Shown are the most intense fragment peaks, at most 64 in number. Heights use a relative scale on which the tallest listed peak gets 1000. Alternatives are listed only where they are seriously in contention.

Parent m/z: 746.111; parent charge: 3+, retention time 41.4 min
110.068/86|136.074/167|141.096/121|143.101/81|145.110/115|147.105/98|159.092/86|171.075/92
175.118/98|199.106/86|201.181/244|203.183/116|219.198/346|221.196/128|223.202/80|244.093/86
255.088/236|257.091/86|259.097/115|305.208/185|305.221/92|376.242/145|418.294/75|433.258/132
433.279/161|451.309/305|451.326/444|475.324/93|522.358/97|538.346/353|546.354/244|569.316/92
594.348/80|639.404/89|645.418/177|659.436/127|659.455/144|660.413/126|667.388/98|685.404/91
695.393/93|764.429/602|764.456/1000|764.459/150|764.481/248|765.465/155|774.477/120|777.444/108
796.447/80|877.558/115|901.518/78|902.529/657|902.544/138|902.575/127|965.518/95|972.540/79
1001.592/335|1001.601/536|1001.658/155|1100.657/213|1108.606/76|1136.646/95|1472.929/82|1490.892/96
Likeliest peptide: [+304.2054]-QLIDQVVSTALPESK[+304.2054]
Certainty: 99%
PTMs: an iTRAQ 8-plex tag on the N-terminus and an iTRAQ 8-plex tag on K15
Calculated monoisotopic mass: 2235.2936 Da
Cleavages seen: 11 of 14
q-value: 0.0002
Explained peaks: 451.326 y1 | 538.346 y2 | 667.388 y3 | 764.456 y4 | 1136.646 y8 | 433.279 b1 | 546.354 b2 | 659.436 b3 | 774.477 b4 | 902.529 b5 | 1001.592 b6 | 1100.657 b7 | 765.465 y4 isotope

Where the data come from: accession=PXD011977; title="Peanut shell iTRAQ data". Taxon: Arachis hypogaea. Cleaved with trypsin. Spectra were acquired on TripleTOF 5600.